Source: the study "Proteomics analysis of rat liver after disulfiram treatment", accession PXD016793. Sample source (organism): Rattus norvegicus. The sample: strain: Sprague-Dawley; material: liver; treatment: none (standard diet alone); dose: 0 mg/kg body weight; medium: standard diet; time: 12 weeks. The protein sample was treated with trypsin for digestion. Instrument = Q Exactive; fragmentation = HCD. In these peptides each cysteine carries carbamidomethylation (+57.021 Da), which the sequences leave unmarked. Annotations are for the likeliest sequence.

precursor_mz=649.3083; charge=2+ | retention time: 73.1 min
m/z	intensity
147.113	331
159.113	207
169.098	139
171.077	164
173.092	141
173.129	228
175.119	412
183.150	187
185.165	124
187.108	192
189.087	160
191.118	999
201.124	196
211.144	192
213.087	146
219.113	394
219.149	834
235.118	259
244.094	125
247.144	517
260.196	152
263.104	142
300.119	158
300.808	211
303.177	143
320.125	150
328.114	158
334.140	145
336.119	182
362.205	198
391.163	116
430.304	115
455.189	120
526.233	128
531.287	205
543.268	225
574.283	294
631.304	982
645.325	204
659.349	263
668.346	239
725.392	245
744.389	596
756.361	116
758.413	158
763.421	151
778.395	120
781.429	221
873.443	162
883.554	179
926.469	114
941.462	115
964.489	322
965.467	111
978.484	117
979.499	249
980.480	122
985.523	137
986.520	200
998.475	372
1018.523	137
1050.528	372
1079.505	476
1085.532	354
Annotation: 147.113: y1 +K, 362.205: y3 +QS, 574.283: y5 +PD, 631.304: y6 +G, 744.389: y7 +L, 1079.505: y10 +N[+0.9840]GY, 219.113: b2 +AF, 334.140: b3 +N[+0.9840], 391.163: b4 +G, 191.118: a2, 320.125: int. FN[+0.9840]G, 336.119: int. N[+0.9840]GY
Interpretation: AFN[+0.9840]GYLGPDQSK
Probability: 99%
Calculated mass: 1296.5986 Da | Precursor mass error: +2.6 ppm | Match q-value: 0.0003 | Species: Rattus norvegicus | Observed mass: 1296.602 Da | Residues whose order the peaks leave open: A1-F2, P8-D9, Q10-S11